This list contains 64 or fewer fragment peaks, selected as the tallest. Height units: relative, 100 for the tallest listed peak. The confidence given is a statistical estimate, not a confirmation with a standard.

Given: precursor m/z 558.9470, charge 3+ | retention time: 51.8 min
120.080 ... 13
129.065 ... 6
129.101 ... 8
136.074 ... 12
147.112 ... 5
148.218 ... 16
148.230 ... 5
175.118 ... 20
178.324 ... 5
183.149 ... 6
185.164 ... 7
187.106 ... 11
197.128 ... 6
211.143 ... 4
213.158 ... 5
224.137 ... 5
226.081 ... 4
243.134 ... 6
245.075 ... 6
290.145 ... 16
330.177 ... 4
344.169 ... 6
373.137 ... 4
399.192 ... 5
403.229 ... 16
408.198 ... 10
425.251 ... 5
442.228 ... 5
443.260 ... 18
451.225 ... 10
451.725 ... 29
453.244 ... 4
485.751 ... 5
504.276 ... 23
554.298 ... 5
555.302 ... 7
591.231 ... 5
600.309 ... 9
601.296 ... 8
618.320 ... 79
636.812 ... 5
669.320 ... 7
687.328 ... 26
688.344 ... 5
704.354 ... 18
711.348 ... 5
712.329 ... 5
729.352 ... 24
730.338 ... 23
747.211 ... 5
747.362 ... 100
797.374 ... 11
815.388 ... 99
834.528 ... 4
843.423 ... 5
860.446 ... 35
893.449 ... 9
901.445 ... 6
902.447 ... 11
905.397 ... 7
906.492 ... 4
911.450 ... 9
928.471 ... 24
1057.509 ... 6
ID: KGGSIDEQIENTLDR, probability 0.50 / KGGSLDEQIENTLDR, probability 0.50
Precursor neutral mass: 1673.819 Da
Annotation, assuming the first:
  175.118 y1
  243.134 int(IE)
  245.075 int(DE)
  290.145 y2
  330.177 b4
  344.169 b7^2+
  373.137 int(DEQ)
  399.192 b8-H2O^2+
  403.229 y3
  408.198 b8^2+
  425.251 b5-H2O
  443.260 b5
  485.751 y8-H2O^2+
  504.276 y4
  600.309 y5-H2O
  601.296 y5-NH3
  618.320 y5
  636.812 b12^2+
  669.320 b7-H2O
  687.328 b7
  729.352 y6-H2O
  730.338 y6-NH3
  747.362 y6
  797.374 b8-H2O
  815.388 b8
  843.423 y7-NH3
  860.446 y7
  911.450 b9-NH3
  928.471 b9
  1057.509 b10

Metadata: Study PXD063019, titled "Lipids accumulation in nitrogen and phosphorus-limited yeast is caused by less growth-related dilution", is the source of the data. The study covers Yarrowia lipolytica and Rhodotorula toruloides. Conditions of this sample: strain: IFO0880; material: cells; method: label-free data-dependent acquisition, Orbitrap Fusion Lumos. Peptides were generated by digestion with trypsin. Peptides were fragmented with HCD.